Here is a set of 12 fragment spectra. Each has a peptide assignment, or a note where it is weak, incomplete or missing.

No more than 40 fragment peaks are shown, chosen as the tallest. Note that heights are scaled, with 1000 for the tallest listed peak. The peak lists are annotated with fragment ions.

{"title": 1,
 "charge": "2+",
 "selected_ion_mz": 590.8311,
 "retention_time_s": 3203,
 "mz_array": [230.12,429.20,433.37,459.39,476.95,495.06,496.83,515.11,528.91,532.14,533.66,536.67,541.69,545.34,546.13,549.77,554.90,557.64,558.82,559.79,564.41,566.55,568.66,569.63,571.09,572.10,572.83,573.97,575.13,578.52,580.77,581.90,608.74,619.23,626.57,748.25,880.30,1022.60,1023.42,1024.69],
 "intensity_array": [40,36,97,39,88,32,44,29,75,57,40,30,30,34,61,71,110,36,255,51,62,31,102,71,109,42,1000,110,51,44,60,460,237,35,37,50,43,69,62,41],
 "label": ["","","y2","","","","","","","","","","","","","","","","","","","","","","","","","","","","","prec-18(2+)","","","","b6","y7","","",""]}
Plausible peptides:
- [+229.1629]-ASSSGEGK[+229.1629]	very weak

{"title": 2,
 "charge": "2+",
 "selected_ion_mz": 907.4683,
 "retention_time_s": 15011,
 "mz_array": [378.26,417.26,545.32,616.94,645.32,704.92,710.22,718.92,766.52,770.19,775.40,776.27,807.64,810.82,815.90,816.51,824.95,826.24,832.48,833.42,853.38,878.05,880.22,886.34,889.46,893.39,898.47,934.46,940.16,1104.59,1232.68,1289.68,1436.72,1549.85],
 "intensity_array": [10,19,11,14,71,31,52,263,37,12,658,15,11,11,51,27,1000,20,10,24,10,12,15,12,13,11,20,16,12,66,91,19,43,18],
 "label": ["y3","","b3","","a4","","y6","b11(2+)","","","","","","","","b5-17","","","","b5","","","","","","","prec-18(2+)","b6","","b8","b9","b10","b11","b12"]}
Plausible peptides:
- [+229.1629]-LSDQC[+57.0215]TGLQGFLVF	strong
Share of listed intensity explained: 27%
Bonds covered: 8 of 13

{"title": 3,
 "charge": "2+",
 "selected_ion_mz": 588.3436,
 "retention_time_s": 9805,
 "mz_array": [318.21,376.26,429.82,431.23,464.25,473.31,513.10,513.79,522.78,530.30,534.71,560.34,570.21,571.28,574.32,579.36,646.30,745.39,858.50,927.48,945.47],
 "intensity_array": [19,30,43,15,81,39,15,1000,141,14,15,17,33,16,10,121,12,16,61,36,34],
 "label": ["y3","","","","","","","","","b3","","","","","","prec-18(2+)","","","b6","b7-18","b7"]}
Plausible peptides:
- [+229.1629]-NSVSQISVL	strong
Share of listed intensity explained: 16%
Bonds covered: 3 of 8

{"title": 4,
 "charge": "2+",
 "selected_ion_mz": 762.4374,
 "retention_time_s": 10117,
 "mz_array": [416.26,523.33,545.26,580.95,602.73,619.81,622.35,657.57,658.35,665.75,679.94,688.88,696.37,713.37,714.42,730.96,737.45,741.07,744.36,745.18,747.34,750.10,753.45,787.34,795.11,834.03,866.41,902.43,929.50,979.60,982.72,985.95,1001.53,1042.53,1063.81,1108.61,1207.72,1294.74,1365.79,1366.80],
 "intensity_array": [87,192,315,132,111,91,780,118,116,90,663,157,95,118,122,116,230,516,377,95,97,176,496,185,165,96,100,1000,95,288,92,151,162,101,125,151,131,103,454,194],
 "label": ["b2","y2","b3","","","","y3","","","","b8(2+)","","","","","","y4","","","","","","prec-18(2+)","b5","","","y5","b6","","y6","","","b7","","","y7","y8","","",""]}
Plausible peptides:
- [+229.1629]-SVELEDVK[+229.1629]F	very strong
Share of listed intensity explained: 54%
Bonds covered: 8 of 8

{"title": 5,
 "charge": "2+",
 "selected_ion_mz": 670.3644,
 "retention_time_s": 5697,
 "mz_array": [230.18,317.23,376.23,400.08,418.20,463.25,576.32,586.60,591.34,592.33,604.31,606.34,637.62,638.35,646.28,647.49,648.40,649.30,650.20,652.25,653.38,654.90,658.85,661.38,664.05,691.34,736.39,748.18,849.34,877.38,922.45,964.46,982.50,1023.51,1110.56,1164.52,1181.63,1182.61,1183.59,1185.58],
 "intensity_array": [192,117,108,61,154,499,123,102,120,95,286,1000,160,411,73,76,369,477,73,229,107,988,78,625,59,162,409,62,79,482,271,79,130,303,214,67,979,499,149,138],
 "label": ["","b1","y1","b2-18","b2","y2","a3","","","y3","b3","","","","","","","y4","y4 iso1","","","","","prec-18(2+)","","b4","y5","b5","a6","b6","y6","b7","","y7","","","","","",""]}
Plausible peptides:
- [+229.1629]-STWSGESK[+229.1629]	very strong
Share of listed intensity explained: 42%
Bonds covered: 7 of 7

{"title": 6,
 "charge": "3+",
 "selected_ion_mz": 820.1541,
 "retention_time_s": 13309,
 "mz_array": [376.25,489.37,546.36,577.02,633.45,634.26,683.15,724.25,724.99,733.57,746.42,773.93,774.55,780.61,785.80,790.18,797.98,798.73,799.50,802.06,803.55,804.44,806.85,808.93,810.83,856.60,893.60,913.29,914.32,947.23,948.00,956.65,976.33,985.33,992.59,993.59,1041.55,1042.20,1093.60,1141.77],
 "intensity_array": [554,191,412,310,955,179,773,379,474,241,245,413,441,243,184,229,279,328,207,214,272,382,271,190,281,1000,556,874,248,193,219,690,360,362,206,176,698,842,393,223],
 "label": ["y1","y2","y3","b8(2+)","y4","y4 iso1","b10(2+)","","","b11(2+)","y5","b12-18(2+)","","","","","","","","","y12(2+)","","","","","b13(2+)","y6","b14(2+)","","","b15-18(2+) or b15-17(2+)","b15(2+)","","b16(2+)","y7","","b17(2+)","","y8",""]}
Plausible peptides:
- [+229.1629]-ALLLPDHYLVTVM[+15.9949]LSGIK[+229.1629] picked at isotope +1	very strong
Share of listed intensity explained: 61%
Bonds covered: 10 of 17

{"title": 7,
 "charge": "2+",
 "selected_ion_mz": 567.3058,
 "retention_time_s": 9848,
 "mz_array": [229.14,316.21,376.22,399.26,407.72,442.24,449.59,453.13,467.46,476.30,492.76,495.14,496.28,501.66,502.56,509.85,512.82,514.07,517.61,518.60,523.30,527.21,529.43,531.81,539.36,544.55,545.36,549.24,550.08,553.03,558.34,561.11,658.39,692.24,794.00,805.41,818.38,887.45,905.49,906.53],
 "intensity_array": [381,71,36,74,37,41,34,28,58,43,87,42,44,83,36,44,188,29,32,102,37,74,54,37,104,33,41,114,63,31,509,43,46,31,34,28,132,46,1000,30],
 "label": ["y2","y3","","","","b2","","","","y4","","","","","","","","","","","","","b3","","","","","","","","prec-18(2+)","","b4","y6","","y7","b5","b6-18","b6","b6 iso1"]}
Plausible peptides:
- [+229.1629]-VLSEC[+57.0215]SPL	very strong
Share of listed intensity explained: 61%
Bonds covered: 6 of 7

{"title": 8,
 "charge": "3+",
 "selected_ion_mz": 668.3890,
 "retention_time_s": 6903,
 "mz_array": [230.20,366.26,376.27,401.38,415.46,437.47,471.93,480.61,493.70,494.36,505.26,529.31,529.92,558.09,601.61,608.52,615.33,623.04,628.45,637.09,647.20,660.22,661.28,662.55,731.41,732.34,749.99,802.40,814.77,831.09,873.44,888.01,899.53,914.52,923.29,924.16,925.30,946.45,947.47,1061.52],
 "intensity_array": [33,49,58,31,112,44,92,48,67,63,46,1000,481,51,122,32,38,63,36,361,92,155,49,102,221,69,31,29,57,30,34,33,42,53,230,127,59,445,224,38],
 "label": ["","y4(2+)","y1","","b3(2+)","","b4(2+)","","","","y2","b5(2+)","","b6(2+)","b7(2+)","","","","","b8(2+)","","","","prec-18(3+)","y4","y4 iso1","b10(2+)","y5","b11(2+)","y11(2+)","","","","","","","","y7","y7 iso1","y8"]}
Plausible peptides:
- [+229.1629]-LK[+229.1629]ELN[+0.9840]GSAPEEK[+229.1629]	very strong
Share of listed intensity explained: 63%
Bonds covered: 9 of 11

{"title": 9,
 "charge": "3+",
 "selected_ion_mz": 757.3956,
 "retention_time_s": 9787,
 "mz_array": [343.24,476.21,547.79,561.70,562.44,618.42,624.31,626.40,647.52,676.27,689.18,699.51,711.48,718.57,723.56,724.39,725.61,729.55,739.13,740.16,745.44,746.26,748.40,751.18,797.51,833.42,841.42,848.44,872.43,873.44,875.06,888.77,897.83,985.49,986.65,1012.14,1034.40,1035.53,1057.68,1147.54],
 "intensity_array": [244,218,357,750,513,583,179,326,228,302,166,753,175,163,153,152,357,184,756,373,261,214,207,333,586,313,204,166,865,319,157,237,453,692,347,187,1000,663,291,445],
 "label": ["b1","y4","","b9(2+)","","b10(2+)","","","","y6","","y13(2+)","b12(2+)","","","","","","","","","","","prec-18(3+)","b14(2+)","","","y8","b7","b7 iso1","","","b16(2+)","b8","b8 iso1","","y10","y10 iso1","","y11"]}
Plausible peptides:
- [+229.1629]-LSGAQADLHIGEGDSIPFGR picked at isotope +1	strong
Share of listed intensity explained: 60%
Bonds covered: 8 of 19

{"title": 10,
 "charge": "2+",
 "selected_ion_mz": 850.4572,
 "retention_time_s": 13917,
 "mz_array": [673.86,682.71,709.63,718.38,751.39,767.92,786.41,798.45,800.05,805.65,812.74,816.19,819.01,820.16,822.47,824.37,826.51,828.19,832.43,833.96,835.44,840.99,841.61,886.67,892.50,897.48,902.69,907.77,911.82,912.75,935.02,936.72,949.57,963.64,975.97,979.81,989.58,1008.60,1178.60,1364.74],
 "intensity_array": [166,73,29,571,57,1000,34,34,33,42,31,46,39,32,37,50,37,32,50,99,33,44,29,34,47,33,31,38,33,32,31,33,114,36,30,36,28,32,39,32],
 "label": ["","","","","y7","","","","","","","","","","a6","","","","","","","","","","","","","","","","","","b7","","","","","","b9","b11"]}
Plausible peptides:
- [+229.1629]-YASLEGVTQSVAVF	moderate

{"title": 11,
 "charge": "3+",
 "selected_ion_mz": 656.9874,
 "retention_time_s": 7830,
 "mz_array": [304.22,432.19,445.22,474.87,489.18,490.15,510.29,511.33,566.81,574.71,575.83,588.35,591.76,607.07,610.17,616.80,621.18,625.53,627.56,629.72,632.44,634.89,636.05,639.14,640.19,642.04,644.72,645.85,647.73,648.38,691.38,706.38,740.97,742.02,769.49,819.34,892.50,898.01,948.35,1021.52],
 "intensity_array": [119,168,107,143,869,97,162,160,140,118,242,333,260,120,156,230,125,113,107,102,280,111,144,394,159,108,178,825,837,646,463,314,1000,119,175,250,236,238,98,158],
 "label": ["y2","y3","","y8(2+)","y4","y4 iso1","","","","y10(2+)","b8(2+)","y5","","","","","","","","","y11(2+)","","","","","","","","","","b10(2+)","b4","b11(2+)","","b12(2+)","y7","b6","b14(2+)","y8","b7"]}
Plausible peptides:
- [+229.1629]-LYTVN[+0.9840]AEEC[+57.0215]AVGQER	very strong
Share of listed intensity explained: 50%
Bonds covered: 10 of 14

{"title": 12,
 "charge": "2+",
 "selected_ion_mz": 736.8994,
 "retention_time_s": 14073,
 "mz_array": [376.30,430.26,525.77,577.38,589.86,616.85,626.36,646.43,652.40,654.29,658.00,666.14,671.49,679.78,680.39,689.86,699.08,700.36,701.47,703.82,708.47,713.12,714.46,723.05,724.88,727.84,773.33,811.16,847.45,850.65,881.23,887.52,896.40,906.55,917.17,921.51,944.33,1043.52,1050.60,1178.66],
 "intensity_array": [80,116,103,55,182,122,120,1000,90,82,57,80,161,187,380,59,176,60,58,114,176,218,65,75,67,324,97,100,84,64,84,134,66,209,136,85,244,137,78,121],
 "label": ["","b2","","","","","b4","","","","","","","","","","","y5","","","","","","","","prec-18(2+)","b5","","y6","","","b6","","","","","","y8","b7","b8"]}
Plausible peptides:
- [+229.1629]-SIPVFNYQLY	very strong
Share of listed intensity explained: 22%
Bonds covered: 6 of 9

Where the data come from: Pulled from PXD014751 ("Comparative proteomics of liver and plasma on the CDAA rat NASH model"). The sample was taken from Rattus norvegicus. Experimental condition: strain: Han Wistar (RjHan:WI); time: 12 weeks on diet; diet: CDAA and CSAA animals mixed in one TMT plex. enzyme=trypsin. Peptides were fragmented with CID and the spectra were recorded on Orbitrap Fusion Lumos. Fragment masses are of low resolution, good to about 0.5 m/z.